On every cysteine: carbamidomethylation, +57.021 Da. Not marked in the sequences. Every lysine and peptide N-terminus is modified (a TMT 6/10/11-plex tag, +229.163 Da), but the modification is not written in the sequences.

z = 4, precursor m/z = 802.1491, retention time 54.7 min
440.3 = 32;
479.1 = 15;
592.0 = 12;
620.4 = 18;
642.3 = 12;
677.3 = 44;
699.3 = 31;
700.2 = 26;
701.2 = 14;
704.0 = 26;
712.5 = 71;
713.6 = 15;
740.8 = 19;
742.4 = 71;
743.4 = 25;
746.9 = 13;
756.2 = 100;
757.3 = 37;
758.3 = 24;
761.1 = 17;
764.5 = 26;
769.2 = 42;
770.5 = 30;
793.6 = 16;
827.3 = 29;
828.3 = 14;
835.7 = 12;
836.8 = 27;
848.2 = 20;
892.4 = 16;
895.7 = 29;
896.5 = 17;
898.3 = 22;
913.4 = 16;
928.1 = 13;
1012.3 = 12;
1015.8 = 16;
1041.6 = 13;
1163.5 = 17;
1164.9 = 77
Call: GLAAAEPTANGGLALASIEDQGAAAGGYCGSR
P(correct): 0.90
Calculated monoisotopic mass: 3204.5672 Da
Error: +0.0 ppm
Bond coverage: 10 of 31
Protein: Neutral amino acid transporter B(0) (SLC1A5, Q15758)
Protein positions: 11-42
Species: Homo sapiens
Measured neutral mass: 3204.567 Da
Order not shown by the fragments: G1-E6, P7-G11, G12-A14, L15-S17, I18-A23, C29-R32
Peaks accounted for:
* 479.1 = y(4)
* 592.0 = b(11)++
* 642.3 = y(5)
* 699.3 = y(6)
* 712.5 = b(14)++
* 742.4 = b(6)
* 743.4 = b(6) iso1
* 756.2 = y(7)
* 757.3 = y(7) iso1
* 827.3 = y(8)
* 828.3 = y(8) iso1
* 848.2 = b(17)++
* 895.7 = b(18)-H2O++
* 898.3 = y(9)

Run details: Species of origin: Homo sapiens. Sample conditions: material: cells (streptavidin-enriched proximity-labeled proteins); genotype: doxycycline-inducible AT1R-APEX overexpression; extract: biotin-streptavidin enrichment; method: TMT multiplexed labeling, Orbitrap. Cleaved with trypsin. Fragmented using CID. Fragment m/z values are accurate only to about 0.5.